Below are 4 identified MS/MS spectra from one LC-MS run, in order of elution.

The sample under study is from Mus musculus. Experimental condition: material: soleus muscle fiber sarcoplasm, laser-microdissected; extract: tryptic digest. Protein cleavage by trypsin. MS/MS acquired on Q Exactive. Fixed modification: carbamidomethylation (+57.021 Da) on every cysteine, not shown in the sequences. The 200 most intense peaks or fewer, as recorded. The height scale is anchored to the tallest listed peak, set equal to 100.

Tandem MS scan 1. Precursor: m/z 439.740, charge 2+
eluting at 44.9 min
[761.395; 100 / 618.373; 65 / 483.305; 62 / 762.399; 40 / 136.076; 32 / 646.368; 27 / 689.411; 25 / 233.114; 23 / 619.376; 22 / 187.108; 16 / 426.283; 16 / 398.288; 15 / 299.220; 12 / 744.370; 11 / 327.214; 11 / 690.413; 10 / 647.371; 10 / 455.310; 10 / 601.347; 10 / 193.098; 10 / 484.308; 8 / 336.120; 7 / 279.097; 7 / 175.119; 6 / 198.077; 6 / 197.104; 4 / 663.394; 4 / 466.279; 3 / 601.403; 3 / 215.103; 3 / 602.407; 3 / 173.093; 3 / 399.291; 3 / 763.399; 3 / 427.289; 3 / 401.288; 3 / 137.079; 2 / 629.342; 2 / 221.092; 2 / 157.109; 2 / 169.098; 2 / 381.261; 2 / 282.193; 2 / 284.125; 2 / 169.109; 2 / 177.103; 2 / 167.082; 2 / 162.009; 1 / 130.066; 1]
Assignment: RGIVGYDV (99%)
Cleavages seen: 5 of 7
Assignments:
Y immonium	136.08
Y immonium isotope	137.08
int(GY-CO)	193.10
b_2-NH3	197.10
y_2-H2O	215.10
int(GY)	221.09
y_2	233.11
int(YD)	279.10
a_3	299.22
b_3	327.21
int(GYD)	336.12
a_4	398.29
a_4 isotope	399.29
b_4	426.28
b_4 isotope	427.29
a_5	455.31
b_5-NH3	466.28
b_5	483.31
b_5 isotope	484.31
a_6	618.37
a_6 isotope	619.38
b_6-NH3	629.34
b_6	646.37
b_6 isotope	647.37
b_7-NH3	744.37
b_7	761.40
b_7 isotope	762.40
b_7 2nd isotope	763.40

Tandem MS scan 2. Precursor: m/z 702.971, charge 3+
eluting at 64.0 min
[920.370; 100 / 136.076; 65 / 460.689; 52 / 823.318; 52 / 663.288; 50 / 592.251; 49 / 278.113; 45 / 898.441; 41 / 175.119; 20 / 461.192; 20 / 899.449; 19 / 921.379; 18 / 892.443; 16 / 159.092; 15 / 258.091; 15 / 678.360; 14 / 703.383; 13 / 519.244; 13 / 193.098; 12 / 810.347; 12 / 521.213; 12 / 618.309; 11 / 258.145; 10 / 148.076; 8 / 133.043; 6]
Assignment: YNVTWYVSSSPCAACADR (90%)
Cleavages seen: 7 of 17
Assignments:
C(cam) immonium	133.04
Y immonium	136.08
W immonium	159.09
y_1	175.12
int(PC)	258.09
b_2	278.11
y_8++	460.69
y_8++ isotope	461.19
y_4	521.21
y_5	592.25
y_6	663.29
b_6-NH3	810.35
y_7	823.32
y_8	920.37
y_8 isotope	921.38

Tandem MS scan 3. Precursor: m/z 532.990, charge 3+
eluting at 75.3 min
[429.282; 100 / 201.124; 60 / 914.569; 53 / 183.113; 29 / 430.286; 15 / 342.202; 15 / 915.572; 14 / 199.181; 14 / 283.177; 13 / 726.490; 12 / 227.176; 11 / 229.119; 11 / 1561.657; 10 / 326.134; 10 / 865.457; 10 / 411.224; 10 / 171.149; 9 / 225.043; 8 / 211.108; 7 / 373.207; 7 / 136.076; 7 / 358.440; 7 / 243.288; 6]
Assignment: EVDILISTALIPGKK (90%)
Cleavages seen: 4 of 14
Assignments:
int(IL-CO)	199.18
a_2	201.12
b_2-H2O	211.11
int(IL)	227.18
b_2	229.12
int(PGK)	283.18
b_3-H2O	326.13
int(DIL)	342.20
int(ISTA)	373.21
y_4	429.28
y_4 isotope	430.29
y_7	726.49
y_9	914.57
y_9 isotope	915.57

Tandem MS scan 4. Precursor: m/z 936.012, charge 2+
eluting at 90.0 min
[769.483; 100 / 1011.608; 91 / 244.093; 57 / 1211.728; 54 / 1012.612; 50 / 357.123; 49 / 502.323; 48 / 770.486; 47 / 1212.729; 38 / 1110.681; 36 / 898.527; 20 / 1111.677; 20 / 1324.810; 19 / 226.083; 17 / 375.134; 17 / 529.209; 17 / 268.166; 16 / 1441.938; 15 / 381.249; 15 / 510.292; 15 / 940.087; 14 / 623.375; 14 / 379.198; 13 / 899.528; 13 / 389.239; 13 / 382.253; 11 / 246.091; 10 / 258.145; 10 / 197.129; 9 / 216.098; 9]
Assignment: ENMATLTVLEPAVIIEK (99%)
Cleavages seen: 10 of 16
Assignments:
a_2	216.10
b_2-H2O	226.08
b_2	244.09
int(NM)	246.09
y_2-H2O	258.15
int(PAV)	268.17
b_3-H2O	357.12
b_3	375.13
int(PAVI)	381.25
y_3	389.24
y_4	502.32
b_5-H2O	529.21
int(PAVIIE)	623.38
y_7	769.48
y_7 isotope	770.49
y_8	898.53
y_8 isotope	899.53
y_9	1011.61
y_9 isotope	1012.61
y_10	1110.68
y_10 isotope	1111.68
y_11	1211.73
y_11 isotope	1212.73
y_12	1324.81